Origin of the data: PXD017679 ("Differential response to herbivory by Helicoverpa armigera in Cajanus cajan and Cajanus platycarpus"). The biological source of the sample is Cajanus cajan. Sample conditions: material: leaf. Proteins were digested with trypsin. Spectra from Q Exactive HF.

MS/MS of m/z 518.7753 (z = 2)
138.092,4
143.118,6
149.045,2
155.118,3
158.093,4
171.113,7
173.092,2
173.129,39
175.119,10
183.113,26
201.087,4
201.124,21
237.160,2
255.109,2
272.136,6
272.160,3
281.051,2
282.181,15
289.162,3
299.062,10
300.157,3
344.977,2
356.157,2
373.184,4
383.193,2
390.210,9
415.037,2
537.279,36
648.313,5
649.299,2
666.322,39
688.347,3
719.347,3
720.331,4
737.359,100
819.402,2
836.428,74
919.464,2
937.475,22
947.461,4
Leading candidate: VTVAEFTNR
Probability: 99%
Monoisotopic mass: 1035.5349 Da
Precursor error: +1.1 ppm
Explained intensity: 92%
Backbone bonds with an ion: 8 of 8
Measured neutral mass: 1035.536 Da
Stretches of unproven order: none
Assignments:
143.118: internal-VA-CO
158.093: y1-NH3
171.113: internal-VA
173.092: internal-AE-CO
173.129: a2
175.119: y1
183.113: b2-H2O
201.087: internal-AE
201.124: b2
272.136: y2-NH3
272.160: internal-TVA
282.181: b3-H2O
289.162: y2
300.157: internal-VAE
373.184: y3-NH3
390.210: y3
537.279: y4
648.313: y5-H2O
649.299: y5-NH3
666.322: y5
719.347: y6-H2O
720.331: y6-NH3
737.359: y6
819.402: y7-NH3
836.428: y7
919.464: y8-H2O
937.475: y8